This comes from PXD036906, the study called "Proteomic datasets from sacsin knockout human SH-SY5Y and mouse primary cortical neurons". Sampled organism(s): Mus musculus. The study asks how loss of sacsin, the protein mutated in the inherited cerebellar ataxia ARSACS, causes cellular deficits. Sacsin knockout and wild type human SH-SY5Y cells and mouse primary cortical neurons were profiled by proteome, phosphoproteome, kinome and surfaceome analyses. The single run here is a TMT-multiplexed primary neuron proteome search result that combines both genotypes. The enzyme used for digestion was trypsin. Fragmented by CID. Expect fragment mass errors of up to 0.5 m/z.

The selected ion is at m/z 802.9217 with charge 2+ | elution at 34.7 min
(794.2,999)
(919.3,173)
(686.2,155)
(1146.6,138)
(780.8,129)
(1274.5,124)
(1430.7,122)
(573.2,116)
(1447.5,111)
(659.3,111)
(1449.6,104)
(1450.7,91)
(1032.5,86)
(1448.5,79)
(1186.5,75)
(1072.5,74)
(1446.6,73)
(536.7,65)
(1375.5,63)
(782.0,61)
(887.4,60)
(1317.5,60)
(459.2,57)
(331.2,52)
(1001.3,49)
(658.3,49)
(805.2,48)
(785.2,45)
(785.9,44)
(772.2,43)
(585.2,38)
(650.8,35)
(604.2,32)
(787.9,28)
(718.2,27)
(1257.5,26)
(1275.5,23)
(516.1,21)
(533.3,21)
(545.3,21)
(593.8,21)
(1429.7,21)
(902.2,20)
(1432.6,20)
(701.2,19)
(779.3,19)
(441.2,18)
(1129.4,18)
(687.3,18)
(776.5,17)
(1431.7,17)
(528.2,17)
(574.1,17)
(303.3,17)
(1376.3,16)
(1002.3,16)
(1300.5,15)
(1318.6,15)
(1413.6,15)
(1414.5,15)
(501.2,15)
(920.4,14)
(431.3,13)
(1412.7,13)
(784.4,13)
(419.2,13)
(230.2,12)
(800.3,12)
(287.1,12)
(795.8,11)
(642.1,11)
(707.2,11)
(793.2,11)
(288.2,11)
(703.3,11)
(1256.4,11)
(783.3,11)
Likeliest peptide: [TMT6plex]-TQNINSNANMLR
Estimated confidence: 0.99
Mods: a TMT 6/10/11-plex tag on the N-terminus; Precursor error: -0.9 ppm; Share of listed intensity explained: 62%; Source protein: Cytoskeleton-associated protein 5 (Ckap5, A2AGT5); Position in protein: 1442-1453; Taxon: Mus musculus; Residues the ladder does not order: N5-S6
Peak annotations: b1 331.2, b2 459.2, y4-17 516.1, y4 533.3, a3 545.3, b3 573.2, b3 iso1 574.1, y5 604.2, a4 658.3, b4 686.2, b4 iso1 687.3, y6 718.2, parent-18^2 794.2, b6 887.4, y8 919.3, y8 iso1 920.4, b7 1001.3, b7 iso1 1002.3, y9 1032.5, b8 1072.5, y10 1146.6, b9 1186.5, y11-17 1257.5, y11 1274.5, y11 iso1 1275.5, b10 1317.5, b10 iso1 1318.6, b11 1430.7, b11 iso1 1431.7